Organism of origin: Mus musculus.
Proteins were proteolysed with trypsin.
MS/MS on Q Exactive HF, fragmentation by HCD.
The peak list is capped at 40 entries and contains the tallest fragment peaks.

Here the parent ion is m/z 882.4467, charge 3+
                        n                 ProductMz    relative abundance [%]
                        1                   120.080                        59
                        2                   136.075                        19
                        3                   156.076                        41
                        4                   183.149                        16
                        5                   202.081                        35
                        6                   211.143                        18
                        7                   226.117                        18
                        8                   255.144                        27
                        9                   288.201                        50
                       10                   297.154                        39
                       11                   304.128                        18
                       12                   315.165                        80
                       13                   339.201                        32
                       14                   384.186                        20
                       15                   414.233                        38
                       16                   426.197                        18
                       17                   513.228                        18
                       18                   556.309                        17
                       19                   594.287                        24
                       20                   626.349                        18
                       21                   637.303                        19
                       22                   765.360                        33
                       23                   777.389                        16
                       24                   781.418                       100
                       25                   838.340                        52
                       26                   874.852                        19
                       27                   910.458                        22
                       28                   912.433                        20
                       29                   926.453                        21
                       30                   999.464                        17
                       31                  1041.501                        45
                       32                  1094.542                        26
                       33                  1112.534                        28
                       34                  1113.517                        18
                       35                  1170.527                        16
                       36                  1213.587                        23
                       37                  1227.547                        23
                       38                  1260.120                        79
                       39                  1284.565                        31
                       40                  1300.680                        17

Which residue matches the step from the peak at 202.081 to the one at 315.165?
They sit 113.084 apart, and that matches leucine or isoleucine (L/I) (residue mass 113.084).

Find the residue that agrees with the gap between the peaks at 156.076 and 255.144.
Delta = 99.068; match: valine (V) (residue mass 99.068).

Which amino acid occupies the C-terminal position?
The residue is histidine (H).

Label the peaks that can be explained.
ion	m/z
y1	156.076
int PL-CO	183.149
b2	202.081
int PL	211.143
int PQ	226.117
y2	255.144
b3-H2O	297.154
b3	315.165
int PLQ	339.201
int SPAQ	384.186
b4	414.233
int PAQE	426.197
y5	556.309
int PAQEPA	594.287
int PQTTVV	626.349
y7	781.418
y8	910.458
b9	926.453
y9	1041.501
b11	1094.542
y10	1112.534
y11	1213.587

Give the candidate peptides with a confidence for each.
#1 NSLVSPAQEPAPLQTAMEPQTTVVH (prob. 0.99)

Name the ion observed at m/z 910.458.
Peak at m/z 910.458, assigned y8: the last 8 residues (EPQTTVVH), charge 1+.

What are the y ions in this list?
y1, y2, y5, y7, y8, y9, y10 and y11.

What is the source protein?
Calcium/calmodulin-dependent protein kinase type II subunit gamma (Camk2g, Q923T9), residues 348 to 372.